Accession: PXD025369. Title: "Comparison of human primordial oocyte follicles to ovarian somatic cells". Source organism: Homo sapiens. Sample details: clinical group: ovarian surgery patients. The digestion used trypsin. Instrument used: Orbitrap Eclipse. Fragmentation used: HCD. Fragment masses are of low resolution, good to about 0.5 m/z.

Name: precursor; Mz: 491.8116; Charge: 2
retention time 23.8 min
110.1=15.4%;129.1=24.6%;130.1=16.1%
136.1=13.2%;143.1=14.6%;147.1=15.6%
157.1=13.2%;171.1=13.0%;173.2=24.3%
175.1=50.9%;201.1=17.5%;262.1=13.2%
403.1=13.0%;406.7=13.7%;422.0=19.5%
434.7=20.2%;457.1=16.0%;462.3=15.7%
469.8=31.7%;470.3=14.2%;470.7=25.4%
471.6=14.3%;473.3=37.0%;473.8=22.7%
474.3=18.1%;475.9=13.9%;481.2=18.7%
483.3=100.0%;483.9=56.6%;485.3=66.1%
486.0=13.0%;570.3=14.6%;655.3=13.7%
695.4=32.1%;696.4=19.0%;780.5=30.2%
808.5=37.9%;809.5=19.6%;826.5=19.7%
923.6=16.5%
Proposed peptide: REIKAPIR
Reliability: about even
Other contenders: RVQTPLLR (less likely)
Different peptides fit this precursor.
Precursor neutral mass: 981.609 Da
Interpreted peaks, taking the likeliest candidate:
mz,ion
129.1,a1
157.1,y1-H2O
175.1,y1
695.4,b6
696.4,b6 isotope
808.5,b7
809.5,b7 isotope
826.5,y7